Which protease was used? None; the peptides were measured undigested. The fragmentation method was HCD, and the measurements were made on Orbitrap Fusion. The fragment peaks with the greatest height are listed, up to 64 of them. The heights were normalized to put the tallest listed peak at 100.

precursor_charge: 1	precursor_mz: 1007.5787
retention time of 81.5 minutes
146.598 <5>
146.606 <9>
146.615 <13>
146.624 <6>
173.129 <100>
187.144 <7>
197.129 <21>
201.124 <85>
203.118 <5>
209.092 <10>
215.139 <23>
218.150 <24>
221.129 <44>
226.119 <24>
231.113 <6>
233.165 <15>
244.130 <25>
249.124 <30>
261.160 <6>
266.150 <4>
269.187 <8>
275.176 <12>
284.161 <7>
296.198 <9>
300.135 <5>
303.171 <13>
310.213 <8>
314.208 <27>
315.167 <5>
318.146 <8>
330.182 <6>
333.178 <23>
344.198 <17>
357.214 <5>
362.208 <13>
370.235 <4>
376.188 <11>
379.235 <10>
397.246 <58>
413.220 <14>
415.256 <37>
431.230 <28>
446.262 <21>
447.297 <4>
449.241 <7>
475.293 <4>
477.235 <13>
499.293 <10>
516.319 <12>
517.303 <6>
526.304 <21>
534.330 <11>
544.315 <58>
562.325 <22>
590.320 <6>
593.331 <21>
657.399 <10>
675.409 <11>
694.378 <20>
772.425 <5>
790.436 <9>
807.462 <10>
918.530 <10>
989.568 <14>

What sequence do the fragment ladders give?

The uncharged mass of the precursor at m/z 1007.5787 (1+) is 1006.571 Da.

Reading the y ions from the C-terminus, with water plus a proton (19.018) as the start:
y2 218.150: +199.132 = perhaps A + K (order unknown)
y3 333.178: +115.028 = D
y4 446.262: +113.084 = L/I
y5 593.331: +147.069 = F
y6 694.378: +101.047 = T
y7 807.462: +113.084 = L/I
MH+ - last y ion: 200.12 = perhaps L/I + S, or T + V (order unknown)

From a start of one proton (1.007), the b ions read from the N-terminal end:
b2 201.124: +200.117 = perhaps L/I + S, or T + V (order unknown)
b3 314.208: +113.084 = L/I
b4 415.256: +101.048 = T
b5 562.325: +147.069 = F
b6 675.409: +113.084 = L/I
b7 790.436: +115.027 = D
b8 918.530: +128.094 = K
Last b ion to whole peptide (MH+, less water): 71.04 = A

That gives (200.117 Da)LTFLDKA; these steps do not settle the rest. Leu and Ile weigh the same, so both are written L.

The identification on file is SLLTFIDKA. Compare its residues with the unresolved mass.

The gap of 200.117 is SL, calculated 200.116.
Calculated mass 1006.570 Da; observed 1006.571 Da.

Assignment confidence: 99%
Interpreted peaks: 173.129 a2, 201.124 b2, 544.315 b5-H2O, 397.246 b4-H2O, 221.129 TF-CO internal, 415.256 b4, 249.124 TF internal, 314.208 b3, 244.130 DK internal, 218.150 y2, 333.178 y3, 215.139 LT internal, 562.325 b5, 197.129 LT-H2O internal, 593.331 y5, 446.262 y4, 694.378 y6, 344.198 LTF-H2O internal, 233.165 FI-CO internal, 989.568 precursor-H2O, 477.235 TFID internal, 362.208 LTF internal, 534.330 a5, 675.409 b6, 376.188 FID internal, 657.399 b6-H2O, 918.530 b8, 807.462 y7, 790.436 b7, 187.144 LT-CO internal, 261.160 FI internal, 231.113 TF-H2O internal, 315.167 y3-H2O, 357.214 IDK internal, 772.425 b7-H2O, 475.293 LLTF internal